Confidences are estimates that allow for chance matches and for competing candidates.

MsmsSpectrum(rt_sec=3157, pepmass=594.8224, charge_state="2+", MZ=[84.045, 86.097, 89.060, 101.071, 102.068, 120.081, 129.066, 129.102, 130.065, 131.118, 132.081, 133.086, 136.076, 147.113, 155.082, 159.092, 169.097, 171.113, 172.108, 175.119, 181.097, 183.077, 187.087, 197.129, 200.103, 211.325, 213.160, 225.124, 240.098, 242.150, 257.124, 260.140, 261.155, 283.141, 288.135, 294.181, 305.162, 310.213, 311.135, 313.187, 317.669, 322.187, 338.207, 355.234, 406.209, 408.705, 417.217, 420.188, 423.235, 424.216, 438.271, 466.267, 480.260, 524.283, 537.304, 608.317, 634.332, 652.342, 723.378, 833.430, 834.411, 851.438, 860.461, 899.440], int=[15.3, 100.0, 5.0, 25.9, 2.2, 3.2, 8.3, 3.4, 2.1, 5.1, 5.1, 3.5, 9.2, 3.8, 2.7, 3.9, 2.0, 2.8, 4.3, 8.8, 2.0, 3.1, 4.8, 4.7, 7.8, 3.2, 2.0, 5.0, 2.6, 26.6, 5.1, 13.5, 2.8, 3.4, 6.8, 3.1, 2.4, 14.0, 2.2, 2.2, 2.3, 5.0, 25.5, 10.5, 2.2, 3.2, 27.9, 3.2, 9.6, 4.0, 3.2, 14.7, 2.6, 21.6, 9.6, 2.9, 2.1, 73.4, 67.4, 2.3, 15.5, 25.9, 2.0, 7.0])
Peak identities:
84.045 → a1
86.097 → immonium L/I
101.071 → immonium Q
120.081 → immonium F
129.066 → int AG
172.108 → int QA-CO
175.119 → y1
197.129 → a2
200.103 → int QA
225.124 → b2
242.150 → int IQ
257.124 → int QAG
305.162 → y2-NH3
310.213 → a3
313.187 → int IQA
317.669 → y6-H2O++
322.187 → y2
338.207 → b3
355.234 → int LIQ
406.209 → y3-NH3
417.217 → y8-H2O++
423.235 → y3
438.271 → a4
466.267 → b4
524.283 → y4
537.304 → b5
634.332 → y6-H2O
652.342 → y6
723.378 → y7
833.430 → y8-H2O
834.411 → y8-NH3
851.438 → y8
Call: (pyro)-QLIQAGATTFR [very strong, 99%]
Modifications: cyclisation to pyroglutamate on the N-terminus
Precursor error: +0.3 ppm
Intensity explained: 82%
Bonds covered: 8 of 10
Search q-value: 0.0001
From protein: Pyruvate kinase 2 (pyk2, P73534)
Protein's organism: Synechocystis sp.
Measured neutral mass: 1187.630 Da

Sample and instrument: The sample was prepared from Synechocystis sp. PCC 6803 substr. GT-I. Enzyme: trypsin. The peptide ions were fragmented by HCD; the mass spectrometer was Q Exactive HF.